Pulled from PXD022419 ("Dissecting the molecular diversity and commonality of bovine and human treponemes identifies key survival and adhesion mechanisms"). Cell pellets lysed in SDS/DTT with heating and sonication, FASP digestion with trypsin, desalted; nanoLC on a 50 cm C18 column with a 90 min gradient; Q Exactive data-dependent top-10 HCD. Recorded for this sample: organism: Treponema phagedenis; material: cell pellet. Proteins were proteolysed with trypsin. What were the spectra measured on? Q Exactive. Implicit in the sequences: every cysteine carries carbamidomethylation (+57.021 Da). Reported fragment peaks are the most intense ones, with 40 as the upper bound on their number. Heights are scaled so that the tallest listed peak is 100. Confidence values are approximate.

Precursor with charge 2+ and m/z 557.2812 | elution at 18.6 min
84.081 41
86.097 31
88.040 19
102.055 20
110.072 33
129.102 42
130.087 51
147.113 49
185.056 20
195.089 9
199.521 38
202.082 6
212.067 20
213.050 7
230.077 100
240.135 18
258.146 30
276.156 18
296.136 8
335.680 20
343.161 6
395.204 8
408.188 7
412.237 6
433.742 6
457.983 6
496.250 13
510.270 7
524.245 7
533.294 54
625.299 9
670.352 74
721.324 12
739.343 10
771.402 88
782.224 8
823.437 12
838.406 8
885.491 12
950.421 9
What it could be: {"DNLTHGTVEK": "high"}
Modifications: none
Theoretical neutral mass: 1112.5462 Da
Precursor mass error: +1.5 ppm
Share of listed intensity explained: 83%
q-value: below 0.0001
Peak labels: 230.08 [b2]; 771.40 [y7]; 670.35 [y6]; 533.29 [y5]; 130.09 [y1-NH3]; 147.11 [y1]; 129.10 [y1-H2O]; 84.08 [imm(K-NH3)]; 110.07 [imm(H)]; 86.10 [imm(L/I)]; 258.15 [y2-H2O]; 212.07 [b2-H2O]; 335.68 [y6++]; 102.06 [imm(E)]; 88.04 [a1]; 276.16 [y2]; 721.32 [b7-H2O]; 739.34 [b7]; 950.42 [b9-NH3]; 195.09 [internal HG]; 395.20 [internal HGTV]; 838.41 [b8]; 296.14 [internal THG]; 213.05 [b2-NH3]; 202.08 [a2]; 343.16 [b3]; 433.74 [y8-H2O++]